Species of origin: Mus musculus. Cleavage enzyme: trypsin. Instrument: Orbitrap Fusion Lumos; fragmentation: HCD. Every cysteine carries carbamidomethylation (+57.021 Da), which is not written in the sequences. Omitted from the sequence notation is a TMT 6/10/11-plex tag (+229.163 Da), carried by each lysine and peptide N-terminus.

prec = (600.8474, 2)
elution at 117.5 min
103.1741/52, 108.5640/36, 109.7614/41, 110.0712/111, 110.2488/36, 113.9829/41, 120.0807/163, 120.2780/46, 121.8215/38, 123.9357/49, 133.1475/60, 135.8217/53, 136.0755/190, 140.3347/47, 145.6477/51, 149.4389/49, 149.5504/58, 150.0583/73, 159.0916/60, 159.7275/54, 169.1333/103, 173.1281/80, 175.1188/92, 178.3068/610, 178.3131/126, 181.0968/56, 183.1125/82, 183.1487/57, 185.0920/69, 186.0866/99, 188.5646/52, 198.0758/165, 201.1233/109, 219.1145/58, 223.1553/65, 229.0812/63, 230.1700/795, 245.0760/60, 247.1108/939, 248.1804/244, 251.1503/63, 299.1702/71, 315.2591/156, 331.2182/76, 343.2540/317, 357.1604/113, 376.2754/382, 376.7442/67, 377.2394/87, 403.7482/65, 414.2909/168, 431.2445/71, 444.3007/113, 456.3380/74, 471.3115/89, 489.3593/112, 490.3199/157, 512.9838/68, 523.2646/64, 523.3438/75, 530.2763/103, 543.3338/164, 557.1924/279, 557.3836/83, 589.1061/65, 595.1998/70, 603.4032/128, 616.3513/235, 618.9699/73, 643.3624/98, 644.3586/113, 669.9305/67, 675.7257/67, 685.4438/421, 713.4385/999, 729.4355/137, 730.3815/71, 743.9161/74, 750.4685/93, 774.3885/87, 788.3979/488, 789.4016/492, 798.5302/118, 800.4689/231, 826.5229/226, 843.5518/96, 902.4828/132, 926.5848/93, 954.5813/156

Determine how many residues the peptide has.
Residue count: 9.

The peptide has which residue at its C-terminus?
Methionine (M)

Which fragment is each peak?
b5+ 713.44, y2+ 247.11, intact tag 230.17, a5+ 685.44, b1+ 343.25, b6+ 826.52, b2+ 414.29, b3+ 543.33, a1+ 315.26, b7+ 954.58, a6+ 798.53, y3-H2O+ 357.16, a7+ 926.58, y1+ 150.06

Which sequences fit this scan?
1) IAEGLLQPM (0.99)

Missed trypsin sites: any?
No site was missed.